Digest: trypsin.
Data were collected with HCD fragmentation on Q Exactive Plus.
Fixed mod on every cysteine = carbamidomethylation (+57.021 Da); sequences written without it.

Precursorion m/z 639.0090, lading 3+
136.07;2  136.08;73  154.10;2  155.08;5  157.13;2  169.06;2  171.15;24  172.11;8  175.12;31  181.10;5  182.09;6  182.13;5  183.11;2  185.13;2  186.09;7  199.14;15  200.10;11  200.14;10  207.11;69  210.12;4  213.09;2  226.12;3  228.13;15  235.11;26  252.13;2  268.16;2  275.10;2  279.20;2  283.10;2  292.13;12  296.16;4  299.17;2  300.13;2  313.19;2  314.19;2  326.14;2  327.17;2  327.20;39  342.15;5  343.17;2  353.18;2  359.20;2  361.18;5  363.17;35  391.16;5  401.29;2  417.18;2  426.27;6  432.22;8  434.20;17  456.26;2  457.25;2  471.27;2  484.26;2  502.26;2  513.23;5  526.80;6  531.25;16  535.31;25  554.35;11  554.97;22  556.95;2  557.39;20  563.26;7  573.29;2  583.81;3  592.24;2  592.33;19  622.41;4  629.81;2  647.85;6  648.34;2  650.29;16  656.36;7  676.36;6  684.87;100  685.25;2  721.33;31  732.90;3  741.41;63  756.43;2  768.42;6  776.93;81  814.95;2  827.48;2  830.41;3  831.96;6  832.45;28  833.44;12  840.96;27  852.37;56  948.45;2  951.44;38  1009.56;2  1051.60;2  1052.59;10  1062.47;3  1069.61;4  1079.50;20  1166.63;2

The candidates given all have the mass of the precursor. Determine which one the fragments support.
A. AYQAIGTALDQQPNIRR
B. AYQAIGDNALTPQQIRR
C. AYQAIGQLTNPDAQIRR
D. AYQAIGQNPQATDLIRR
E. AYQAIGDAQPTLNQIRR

Candidate D. Tally of matched b and y ions: 10 for A, 9 for B, 10 for C, 14 for D and 9 for E.

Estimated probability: 99%
Matched peaks:
m/z 136.08: immonium Y
m/z 157.13: internal-AI-CO
m/z 172.11: internal-QA-CO
m/z 175.12: y1
m/z 185.13: internal-AI
m/z 186.09: internal-GQ
m/z 200.10: internal-QA
m/z 207.11: a2
m/z 226.12: internal-PQ
m/z 235.11: b2
m/z 279.20: y4^2+
m/z 292.13: internal-YQ
m/z 299.17: internal-IGQ
m/z 300.13: internal-GQN
m/z 313.19: internal-QAI
m/z 314.19: y2-NH3
m/z 363.17: b3
m/z 417.18: b4-NH3
m/z 434.20: b4
m/z 513.23: internal-PQATD
m/z 526.80: y9-NH3^2+
m/z 535.31: y9^2+
m/z 557.39: y4
m/z 583.81: y10-NH3^2+
m/z 592.33: y10^2+
m/z 647.85: y11-NH3^2+
m/z 656.36: y11^2+
m/z 676.36: y12-NH3^2+
m/z 684.87: y12^2+
m/z 732.90: y13-NH3^2+
m/z 741.41: y13^2+
m/z 756.43: y6-NH3
m/z 768.42: y14-NH3^2+
m/z 776.93: y14^2+
m/z 827.48: y7-NH3
m/z 831.96: y15-H2O^2+
m/z 832.45: y15-NH3^2+
m/z 840.96: y15^2+
m/z 1051.60: y9-H2O
m/z 1052.59: y9-NH3
m/z 1069.61: y9
m/z 1166.63: y10-NH3